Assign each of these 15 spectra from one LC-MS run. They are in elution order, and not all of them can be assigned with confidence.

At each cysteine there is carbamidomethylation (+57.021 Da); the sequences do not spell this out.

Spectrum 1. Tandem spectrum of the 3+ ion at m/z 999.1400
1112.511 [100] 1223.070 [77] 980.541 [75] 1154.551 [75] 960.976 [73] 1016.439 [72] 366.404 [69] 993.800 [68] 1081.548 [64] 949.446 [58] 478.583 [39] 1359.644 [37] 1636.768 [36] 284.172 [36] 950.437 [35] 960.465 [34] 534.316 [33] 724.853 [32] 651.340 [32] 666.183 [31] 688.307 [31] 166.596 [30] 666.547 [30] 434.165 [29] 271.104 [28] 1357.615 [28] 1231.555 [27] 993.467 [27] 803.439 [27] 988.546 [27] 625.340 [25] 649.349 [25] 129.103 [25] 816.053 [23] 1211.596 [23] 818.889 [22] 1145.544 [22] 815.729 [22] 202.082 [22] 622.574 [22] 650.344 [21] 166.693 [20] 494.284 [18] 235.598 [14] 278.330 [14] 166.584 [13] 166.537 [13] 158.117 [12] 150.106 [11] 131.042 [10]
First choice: NSSYVHGGVDASGKPQEAVYGQN[Deamidated]DIHHK
Confidence: favoured
Competing matches: NSSYVHGGVDASGKPQEAVYGQ[Deamidated]NDIHHK (outside chance)
Matched peaks for the first candidate: 129.103 y1-H2O; 202.082 b2; 271.104 b3-H2O; 284.172 y2; 434.165 b4-H2O; 534.316 y4; 649.349 y5; 688.307 b6; 818.889 y14^2; 949.446 y8; 993.467 precursor-NH3^3; 993.800 precursor-NH3^3 isotope; 1016.439 b10; 1112.511 y9; 1145.544 y22-H2O^2; 1154.551 y22^2; 1211.596 y10; 1223.070 y23^2; 1359.644 b14; 1636.768 y14

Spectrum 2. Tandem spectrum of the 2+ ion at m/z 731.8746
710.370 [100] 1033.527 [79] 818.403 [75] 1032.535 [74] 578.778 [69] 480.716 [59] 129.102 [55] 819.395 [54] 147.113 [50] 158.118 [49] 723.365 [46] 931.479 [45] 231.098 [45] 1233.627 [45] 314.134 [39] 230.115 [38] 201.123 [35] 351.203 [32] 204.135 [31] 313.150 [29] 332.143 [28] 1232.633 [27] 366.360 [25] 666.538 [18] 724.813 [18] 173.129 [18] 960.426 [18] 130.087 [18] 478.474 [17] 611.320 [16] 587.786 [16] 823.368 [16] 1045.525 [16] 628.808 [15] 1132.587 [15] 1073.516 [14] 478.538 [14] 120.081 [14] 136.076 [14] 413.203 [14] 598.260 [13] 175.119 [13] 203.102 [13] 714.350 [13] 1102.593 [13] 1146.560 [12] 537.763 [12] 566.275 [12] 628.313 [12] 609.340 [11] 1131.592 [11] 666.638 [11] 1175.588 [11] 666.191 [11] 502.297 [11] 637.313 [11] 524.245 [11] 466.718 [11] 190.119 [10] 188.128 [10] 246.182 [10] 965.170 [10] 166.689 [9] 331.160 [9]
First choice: TQ[Deamidated]TVTISDNANAVK
Confidence: secure
Mods: deamidation on Q2 | Molecular formula: C60H103N17O25
Matched peaks: 129.102 y1-H2O; 130.087 y1-NH3; 147.113 y1; 203.102 a2; 231.098 b2; 246.182 y2; 314.134 b3-H2O; 332.143 b3; 413.203 b4-H2O; 502.297 y5; 628.313 b6-NH3; 714.350 y7-NH3; 723.365 precursor-NH3^2; 818.403 y8; 931.479 y9; 1032.535 y10; 1131.592 y11; 1132.587 y11 isotope; 1232.633 y12

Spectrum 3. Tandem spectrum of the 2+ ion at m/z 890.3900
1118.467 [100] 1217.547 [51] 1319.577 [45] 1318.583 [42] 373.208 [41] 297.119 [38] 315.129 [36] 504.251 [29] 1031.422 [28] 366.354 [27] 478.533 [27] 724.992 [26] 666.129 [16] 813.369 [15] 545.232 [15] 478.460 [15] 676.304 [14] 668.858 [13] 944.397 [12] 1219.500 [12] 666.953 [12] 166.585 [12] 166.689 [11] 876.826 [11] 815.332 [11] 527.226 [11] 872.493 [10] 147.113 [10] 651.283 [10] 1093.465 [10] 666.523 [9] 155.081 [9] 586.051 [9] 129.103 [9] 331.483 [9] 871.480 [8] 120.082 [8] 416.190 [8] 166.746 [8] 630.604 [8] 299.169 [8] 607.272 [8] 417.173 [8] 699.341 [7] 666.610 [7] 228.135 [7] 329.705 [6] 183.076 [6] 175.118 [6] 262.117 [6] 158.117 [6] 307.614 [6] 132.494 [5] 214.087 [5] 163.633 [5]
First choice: EANFTVSSMHGDMPQ[Deamidated]K
Confidence: secure
Mods: deamidation on Q15 | Molecular formula: C74H114N20O27S2
Matched peaks: 120.082 Imm-F; 129.103 y1-H2O; 147.113 y1; 183.076 b2-H2O; 297.119 b3-H2O; 315.129 b3; 373.208 y3; 504.251 y4; 545.232 b5-H2O; 651.283 y12-NH3^2; 676.304 y6; 813.369 y7; 944.397 y8; 1031.422 y9; 1118.467 y10; 1217.547 y11; 1318.583 y12; 1319.577 y12 isotope

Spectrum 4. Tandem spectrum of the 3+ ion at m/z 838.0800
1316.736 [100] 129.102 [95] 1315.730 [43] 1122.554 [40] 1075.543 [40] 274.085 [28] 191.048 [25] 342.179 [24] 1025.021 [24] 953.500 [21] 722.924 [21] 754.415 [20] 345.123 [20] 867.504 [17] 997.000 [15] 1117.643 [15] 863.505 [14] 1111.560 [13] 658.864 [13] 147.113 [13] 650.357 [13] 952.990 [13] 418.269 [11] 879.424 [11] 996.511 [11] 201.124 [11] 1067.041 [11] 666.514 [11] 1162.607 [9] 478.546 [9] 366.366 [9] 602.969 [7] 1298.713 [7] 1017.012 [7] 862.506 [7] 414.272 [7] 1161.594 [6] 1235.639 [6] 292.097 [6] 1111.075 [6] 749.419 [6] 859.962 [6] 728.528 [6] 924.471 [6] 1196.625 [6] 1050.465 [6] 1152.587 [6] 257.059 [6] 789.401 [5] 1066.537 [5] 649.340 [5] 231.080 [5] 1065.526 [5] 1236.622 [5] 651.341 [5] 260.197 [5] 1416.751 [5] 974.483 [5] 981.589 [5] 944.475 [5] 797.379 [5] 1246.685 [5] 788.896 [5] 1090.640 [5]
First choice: [Carbamyl]-M[Oxidation]TATGSGENSTVAEHLIAQHSAIK
Confidence: secure
Mods: carbamylation on the N-terminus and oxidation on M1 | Molecular formula: C103H170N32O39S
Matched peaks: 129.102 y1-H2O; 147.113 y1; 191.048 b1; 201.124 y4-NH3^2; 260.197 y2; 274.085 b2-H2O; 292.097 b2; 345.123 b3-H2O; 418.269 y4; 650.357 y12-H2O^2; 754.415 y7; 859.962 y16^2; 867.504 y8; 924.471 y17^2; 944.475 y18-NH3^2; 952.990 y18^2; 953.500 y18^2 isotope; 996.511 y19^2; 1025.021 y20^2; 1066.537 y21-H2O^2; 1067.041 y21-NH3^2; 1075.543 y21^2; 1111.075 y22^2; 1117.643 y10; 1152.587 y23-H2O^2; 1161.594 y23^2; 1246.685 y11

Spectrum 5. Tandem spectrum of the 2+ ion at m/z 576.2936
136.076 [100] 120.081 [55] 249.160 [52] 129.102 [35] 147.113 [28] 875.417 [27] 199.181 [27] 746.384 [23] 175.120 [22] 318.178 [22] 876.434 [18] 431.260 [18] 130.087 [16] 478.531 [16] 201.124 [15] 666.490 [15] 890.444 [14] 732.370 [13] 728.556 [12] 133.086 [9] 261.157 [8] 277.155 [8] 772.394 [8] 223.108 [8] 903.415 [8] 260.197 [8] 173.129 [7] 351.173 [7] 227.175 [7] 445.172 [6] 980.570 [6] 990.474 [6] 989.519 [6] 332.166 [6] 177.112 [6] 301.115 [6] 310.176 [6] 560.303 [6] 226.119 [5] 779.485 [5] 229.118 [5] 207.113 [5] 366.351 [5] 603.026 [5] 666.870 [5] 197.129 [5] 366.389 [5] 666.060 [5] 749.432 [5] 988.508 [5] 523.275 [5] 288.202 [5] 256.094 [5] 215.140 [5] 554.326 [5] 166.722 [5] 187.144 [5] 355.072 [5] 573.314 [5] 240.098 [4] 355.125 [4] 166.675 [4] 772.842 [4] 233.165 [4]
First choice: YLQ[Deamidated]WEIGNK
Confidence: secure
Mods: deamidation on Q3 | Molecular formula: C54H78N12O16
Matched peaks: 129.102 y1-H2O; 130.087 y1-NH3; 136.076 Imm-Y; 147.113 y1; 249.160 a2; 261.157 y2; 277.155 b2; 318.178 y3; 431.260 y4; 445.172 internal Q[Deamidated]WE; 560.303 y5; 746.384 y6; 875.417 y7; 988.508 y8

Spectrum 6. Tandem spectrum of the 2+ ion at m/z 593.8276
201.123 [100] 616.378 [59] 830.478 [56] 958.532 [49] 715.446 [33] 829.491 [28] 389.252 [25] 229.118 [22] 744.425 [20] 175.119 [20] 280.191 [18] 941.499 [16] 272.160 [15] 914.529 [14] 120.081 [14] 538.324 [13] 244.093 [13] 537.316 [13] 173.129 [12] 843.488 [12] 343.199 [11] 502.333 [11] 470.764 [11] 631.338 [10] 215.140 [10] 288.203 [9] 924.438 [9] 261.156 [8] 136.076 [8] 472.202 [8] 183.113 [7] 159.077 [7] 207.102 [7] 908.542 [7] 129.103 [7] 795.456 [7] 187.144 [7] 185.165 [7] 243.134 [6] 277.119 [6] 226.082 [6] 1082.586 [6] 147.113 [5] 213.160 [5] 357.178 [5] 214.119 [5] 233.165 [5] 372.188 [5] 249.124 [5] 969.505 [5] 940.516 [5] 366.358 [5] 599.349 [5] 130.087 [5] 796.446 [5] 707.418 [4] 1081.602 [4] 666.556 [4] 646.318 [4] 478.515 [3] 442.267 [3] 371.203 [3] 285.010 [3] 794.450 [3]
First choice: DLQN[Deamidated]VNITLR
Confidence: probable
Mods: deamidation on N4 | Molecular formula: C50H87N15O18
Matched peaks: 175.119 y1; 187.144 internal IT-CO; 201.123 a2; 214.119 internal VN; 215.140 internal IT; 229.118 b2; 244.093 internal QN[Deamidated]; 288.203 y2; 357.178 b3; 389.252 y3; 442.267 internal NITL; 470.764 y8-H2O^2; 472.202 b4; 502.333 y4; 599.349 y5-NH3; 616.378 y5; 715.446 y6; 830.478 y7; 940.516 y8-H2O; 941.499 y8-NH3; 958.532 y8

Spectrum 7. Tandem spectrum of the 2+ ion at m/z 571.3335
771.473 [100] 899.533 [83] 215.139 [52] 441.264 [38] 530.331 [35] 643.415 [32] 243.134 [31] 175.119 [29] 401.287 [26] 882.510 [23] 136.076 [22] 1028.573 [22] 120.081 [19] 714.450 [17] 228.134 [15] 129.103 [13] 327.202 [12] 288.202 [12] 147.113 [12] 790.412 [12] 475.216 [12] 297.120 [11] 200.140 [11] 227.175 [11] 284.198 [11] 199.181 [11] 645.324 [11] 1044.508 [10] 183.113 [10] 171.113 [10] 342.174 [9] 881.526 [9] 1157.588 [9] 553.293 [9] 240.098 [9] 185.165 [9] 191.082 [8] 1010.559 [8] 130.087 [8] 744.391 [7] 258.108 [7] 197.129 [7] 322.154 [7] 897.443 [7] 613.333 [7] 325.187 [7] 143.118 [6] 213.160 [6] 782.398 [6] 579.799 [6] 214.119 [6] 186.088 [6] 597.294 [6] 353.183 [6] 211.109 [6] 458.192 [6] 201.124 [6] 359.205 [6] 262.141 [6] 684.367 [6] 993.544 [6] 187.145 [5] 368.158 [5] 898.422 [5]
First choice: IQ[Deamidated]QGALELLR
Confidence: secure
Mods: deamidation on Q2 | Molecular formula: C50H88N14O16
Matched peaks: 175.119 y1; 186.088 internal QG; 199.181 internal LL-CO; 215.139 a2; 227.175 internal LL; 243.134 b2; 258.108 internal Q[Deamidated]Q; 288.202 y2; 353.183 b3-H2O; 401.287 y3; 441.264 y8-H2O^2; 530.331 y4; 643.415 y5; 714.450 y6; 771.473 y7; 881.526 y8-H2O; 882.510 y8-NH3; 899.533 y8; 1010.559 y9-H2O; 1028.573 y9

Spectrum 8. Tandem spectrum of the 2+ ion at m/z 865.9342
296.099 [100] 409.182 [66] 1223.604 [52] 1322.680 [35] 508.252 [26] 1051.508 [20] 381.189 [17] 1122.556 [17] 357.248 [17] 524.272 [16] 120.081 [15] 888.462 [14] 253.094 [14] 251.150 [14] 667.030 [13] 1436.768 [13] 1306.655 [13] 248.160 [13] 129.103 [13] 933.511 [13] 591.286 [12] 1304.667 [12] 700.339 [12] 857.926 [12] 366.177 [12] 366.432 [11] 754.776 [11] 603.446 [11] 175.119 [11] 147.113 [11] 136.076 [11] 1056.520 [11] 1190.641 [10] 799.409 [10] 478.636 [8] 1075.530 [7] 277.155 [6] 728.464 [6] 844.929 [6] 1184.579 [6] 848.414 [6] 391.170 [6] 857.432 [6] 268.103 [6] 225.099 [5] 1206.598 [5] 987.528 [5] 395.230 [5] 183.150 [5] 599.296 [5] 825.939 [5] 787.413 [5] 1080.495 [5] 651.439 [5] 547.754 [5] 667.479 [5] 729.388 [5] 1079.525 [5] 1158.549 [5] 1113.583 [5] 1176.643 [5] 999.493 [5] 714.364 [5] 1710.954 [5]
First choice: [Carbamyl]-DHLVTAYNHLFETK
Confidence: secure
Mods: carbamylation on the N-terminus | Molecular formula: C78H115N21O24
Matched peaks: 120.081 Imm-F; 129.103 y1-H2O; 136.076 Imm-Y; 147.113 y1; 248.160 y2; 251.150 internal HL; 268.103 a2; 296.099 b2; 381.189 a3; 391.170 b3-H2O; 409.182 b3; 508.252 b4; 524.272 y4; 547.754 b9^2; 591.286 b5-H2O; 888.462 y7; 1122.556 y9; 1223.604 y10; 1304.667 y11-H2O; 1322.680 y11

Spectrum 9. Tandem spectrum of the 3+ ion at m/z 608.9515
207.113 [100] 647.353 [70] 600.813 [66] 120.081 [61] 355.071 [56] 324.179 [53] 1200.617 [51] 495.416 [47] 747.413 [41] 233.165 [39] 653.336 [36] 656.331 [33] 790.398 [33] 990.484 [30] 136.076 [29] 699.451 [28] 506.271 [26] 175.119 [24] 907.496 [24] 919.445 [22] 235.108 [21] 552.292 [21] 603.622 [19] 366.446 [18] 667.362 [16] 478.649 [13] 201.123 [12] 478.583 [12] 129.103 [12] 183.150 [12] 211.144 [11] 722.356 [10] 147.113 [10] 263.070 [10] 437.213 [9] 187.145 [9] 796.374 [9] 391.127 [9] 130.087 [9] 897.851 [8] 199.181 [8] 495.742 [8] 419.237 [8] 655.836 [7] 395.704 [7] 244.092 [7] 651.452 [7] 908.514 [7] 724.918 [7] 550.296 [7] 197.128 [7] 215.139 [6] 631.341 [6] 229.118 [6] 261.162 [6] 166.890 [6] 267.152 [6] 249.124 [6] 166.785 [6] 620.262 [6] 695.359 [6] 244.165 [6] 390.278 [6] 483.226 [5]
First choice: SFM[Oxidation]DQPLAEHFSPFR
Confidence: secure
Mods: oxidation on M3 | Molecular formula: C83H117N21O24S
Matched peaks: 120.081 Imm-F; 175.119 y1; 183.150 internal PL-CO; 207.113 a2; 211.144 internal PL; 235.108 b2; 244.092 internal DQ; 263.070 internal M[Oxidation]D; 391.127 internal M[Oxidation]DQ; 395.704 y6^2; 419.237 y3; 495.742 y8^2; 506.271 y4; 552.292 y9^2; 600.813 y10^2; 653.336 y5; 655.836 y11-H2O^2; 656.331 y11-NH3^2; 722.356 y12^2; 790.398 y6; 919.445 y7; 990.484 y8; 1200.617 y10

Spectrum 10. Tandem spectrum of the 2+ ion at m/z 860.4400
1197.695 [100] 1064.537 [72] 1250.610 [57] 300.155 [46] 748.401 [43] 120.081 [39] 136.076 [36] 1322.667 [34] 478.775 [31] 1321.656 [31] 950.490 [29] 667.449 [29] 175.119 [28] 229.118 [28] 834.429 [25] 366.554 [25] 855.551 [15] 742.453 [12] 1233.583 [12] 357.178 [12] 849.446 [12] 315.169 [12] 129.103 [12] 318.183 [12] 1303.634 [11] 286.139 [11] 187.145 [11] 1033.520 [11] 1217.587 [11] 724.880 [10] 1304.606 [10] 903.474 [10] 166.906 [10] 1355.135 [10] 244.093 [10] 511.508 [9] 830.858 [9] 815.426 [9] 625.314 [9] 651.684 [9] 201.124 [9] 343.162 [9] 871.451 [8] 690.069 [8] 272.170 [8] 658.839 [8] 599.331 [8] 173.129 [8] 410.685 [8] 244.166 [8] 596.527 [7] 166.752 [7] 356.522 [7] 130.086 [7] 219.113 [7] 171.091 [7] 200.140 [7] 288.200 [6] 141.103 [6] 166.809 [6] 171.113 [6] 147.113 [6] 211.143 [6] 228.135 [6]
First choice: IDAVAWNTTPYQ[Deamidated]LAR
Confidence: secure
Mods: deamidation on Q12 | Molecular formula: C78H118N20O24
Matched peaks: 136.076 Imm-Y; 175.119 y1; 201.124 a2; 229.118 b2; 286.139 internal DAV; 300.155 b3; 357.178 internal DAVA; 748.401 y6; 849.446 y7; 950.490 y8; 1064.537 y9; 1233.583 y10-NH3; 1250.610 y10; 1303.634 y11-H2O; 1304.606 y11-NH3; 1321.656 y11; 1322.667 y11 isotope

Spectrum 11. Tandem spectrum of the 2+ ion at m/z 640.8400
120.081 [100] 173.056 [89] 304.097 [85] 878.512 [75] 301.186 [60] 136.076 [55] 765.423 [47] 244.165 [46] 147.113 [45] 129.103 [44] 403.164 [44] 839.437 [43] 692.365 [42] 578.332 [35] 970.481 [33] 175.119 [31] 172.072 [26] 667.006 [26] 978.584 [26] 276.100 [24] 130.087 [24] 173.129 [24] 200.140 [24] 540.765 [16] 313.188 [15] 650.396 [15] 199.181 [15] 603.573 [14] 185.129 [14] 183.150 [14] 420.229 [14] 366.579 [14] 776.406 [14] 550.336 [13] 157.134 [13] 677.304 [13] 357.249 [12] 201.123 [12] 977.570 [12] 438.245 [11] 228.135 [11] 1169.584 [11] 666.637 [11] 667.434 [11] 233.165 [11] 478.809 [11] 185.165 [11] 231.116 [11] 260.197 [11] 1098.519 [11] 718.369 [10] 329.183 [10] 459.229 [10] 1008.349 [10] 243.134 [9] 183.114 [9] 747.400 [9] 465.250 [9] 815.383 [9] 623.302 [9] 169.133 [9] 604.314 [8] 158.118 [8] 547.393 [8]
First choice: [Carbamyl]-Q[Deamidated]MVIDVLHPGK
Confidence: secure
Mods: carbamylation on the N-terminus and deamidation on Q1 | Molecular formula: C56H93N15O17S
Matched peaks: 129.103 y1-H2O; 130.087 y1-NH3; 147.113 y1; 173.056 b1; 276.100 a2; 301.186 y3; 304.097 b2; 403.164 b3; 438.245 y4; 459.229 internal MVID; 650.396 y6; 765.423 y7; 878.512 y8; 977.570 y9

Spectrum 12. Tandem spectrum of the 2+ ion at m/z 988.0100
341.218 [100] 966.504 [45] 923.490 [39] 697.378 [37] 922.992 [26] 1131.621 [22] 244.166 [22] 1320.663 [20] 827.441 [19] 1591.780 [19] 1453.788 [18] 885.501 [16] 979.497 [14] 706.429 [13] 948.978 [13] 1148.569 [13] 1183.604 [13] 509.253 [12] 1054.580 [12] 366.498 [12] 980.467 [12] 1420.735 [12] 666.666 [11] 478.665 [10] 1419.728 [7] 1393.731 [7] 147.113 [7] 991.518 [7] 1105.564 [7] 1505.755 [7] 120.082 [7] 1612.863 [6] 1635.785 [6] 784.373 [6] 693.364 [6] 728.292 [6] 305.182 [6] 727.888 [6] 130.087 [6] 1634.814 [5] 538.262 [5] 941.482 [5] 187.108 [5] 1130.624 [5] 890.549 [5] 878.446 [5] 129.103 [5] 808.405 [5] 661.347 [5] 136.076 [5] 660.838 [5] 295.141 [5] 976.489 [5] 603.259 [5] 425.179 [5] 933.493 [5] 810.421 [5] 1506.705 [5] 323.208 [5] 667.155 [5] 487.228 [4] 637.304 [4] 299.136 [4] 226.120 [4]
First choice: [Carbamyl]-SPAGSIVHELNPNFQPPK
Confidence: secure
Mods: carbamylation on the N-terminus | Molecular formula: C88H135N25O27
Matched peaks: 120.082 Imm-F; 129.103 y1-H2O; 130.087 y1-NH3; 147.113 y1; 226.120 internal QP; 244.166 y2; 299.136 b3; 323.208 y3-H2O; 341.218 y3; 425.179 b5-H2O; 487.228 internal PNFQ; 538.262 b6-H2O; 660.838 y11^2; 810.421 y14^2; 827.441 y7; 922.992 y17^2; 923.490 y17^2 isotope; 941.482 y8; 979.497 precursor-NH3^2; 1054.580 y9; 1148.569 b11; 1183.604 y10; 1320.663 y11; 1419.728 y12; 1420.735 y12 isotope; 1506.705 b14; 1634.814 b15

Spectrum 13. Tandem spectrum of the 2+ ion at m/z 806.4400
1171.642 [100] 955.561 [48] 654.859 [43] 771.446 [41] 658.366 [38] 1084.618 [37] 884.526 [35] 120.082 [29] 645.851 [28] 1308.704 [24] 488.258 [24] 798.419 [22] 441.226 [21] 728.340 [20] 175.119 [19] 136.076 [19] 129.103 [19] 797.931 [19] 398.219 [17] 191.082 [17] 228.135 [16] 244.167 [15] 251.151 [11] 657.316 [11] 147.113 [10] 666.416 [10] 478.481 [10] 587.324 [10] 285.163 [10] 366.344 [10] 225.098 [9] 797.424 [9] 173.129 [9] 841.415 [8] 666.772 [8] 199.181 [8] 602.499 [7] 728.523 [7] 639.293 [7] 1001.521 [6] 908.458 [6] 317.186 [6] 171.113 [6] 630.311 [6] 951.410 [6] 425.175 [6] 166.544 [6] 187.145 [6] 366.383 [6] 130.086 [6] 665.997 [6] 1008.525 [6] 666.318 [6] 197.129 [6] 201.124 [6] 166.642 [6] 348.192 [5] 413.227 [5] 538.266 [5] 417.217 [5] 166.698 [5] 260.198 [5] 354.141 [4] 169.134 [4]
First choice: [Carbamyl]-FLHSEALLAVAQNR
Confidence: secure
Mods: carbamylation on the N-terminus | Molecular formula: C71H114N22O21
Matched peaks: 120.082 Imm-F; 171.113 internal AV; 175.119 y1; 191.082 b1; 225.098 internal HS; 251.151 internal LH; 354.141 internal HSE; 413.227 a3; 417.217 y3; 425.175 internal HSEA; 441.226 b3; 488.258 y4; 587.324 y5; 639.293 b5-H2O; 645.851 y12-H2O^2; 654.859 y12^2; 658.366 y6; 728.340 b6; 771.446 y7; 797.424 precursor-H2O^2; 797.931 precursor-NH3^2; 841.415 b7; 884.526 y8; 955.561 y9; 1084.618 y10; 1171.642 y11; 1308.704 y12

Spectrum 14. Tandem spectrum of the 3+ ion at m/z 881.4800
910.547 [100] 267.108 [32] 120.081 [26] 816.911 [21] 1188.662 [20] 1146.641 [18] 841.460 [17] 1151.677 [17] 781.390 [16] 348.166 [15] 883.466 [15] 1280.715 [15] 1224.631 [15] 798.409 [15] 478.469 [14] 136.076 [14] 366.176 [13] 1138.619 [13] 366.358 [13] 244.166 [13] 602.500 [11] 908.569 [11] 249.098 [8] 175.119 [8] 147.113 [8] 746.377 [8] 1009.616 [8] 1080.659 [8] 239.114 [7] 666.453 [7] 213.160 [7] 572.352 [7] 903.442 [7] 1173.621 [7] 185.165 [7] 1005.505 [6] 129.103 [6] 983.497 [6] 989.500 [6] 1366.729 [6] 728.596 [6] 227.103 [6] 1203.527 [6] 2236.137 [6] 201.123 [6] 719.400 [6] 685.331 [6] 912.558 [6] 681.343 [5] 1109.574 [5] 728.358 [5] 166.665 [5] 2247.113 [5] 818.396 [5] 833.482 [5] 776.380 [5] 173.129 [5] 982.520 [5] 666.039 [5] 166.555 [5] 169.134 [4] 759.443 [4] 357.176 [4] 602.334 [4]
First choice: HEVGYVLGQLQHEAAVPQLAAALAR with an M+1 precursor
Confidence: probable
Mods: none | Molecular formula: C118H189N35O34
Matched peaks: 136.076 Imm-Y; 175.119 y1; 185.165 internal VL-CO; 213.160 internal VL; 239.114 a2; 249.098 b2-H2O; 267.108 b2; 348.166 b3-H2O; 366.176 b3; 572.352 y6; 681.343 b12^2; 685.331 b6; 781.390 b14^2; 798.409 b7; 816.911 b15^2; 910.547 y9; 983.497 b9; 1009.616 y10; 1080.659 y11; 1138.619 y22^2; 1151.677 y12; 1224.631 b11; 1280.715 y13

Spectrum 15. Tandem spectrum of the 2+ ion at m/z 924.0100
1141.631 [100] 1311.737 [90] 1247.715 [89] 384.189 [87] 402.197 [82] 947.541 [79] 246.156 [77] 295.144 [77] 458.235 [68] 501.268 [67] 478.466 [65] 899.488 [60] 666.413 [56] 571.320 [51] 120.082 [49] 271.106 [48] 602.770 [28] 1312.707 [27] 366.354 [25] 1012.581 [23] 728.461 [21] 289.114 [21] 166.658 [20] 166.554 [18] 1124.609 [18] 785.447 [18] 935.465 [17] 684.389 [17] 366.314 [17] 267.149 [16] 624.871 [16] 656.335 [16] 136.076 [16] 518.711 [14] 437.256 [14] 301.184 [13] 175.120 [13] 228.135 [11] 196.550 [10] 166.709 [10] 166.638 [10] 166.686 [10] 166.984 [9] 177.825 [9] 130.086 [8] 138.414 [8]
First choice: FFLQGIQ[Deamidated]LNTILPDAR
Confidence: secure
Mods: deamidation on Q7 | Molecular formula: C86H135N21O24
Matched peaks: 120.082 Imm-F; 175.120 y1; 228.135 internal LN; 246.156 y2; 267.149 a2; 295.144 b2; 458.235 y4; 571.320 y5; 785.447 y7; 899.488 y8; 1012.581 y9; 1124.609 y10-NH3; 1141.631 y10; 1311.737 y12

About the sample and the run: Organism of origin: Homo sapiens. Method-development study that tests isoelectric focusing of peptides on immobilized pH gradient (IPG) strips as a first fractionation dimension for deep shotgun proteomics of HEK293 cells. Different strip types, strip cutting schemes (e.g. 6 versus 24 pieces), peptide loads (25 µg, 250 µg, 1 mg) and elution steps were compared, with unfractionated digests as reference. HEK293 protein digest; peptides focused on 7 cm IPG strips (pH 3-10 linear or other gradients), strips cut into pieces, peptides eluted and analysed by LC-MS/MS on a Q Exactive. Sample conditions: run type: fraction series; strain: HEK293; material: cells; dose: 25 µg peptide; fraction: 03. Proteins were cut into peptides with trypsin. Spectra were acquired by HCD fragmentation.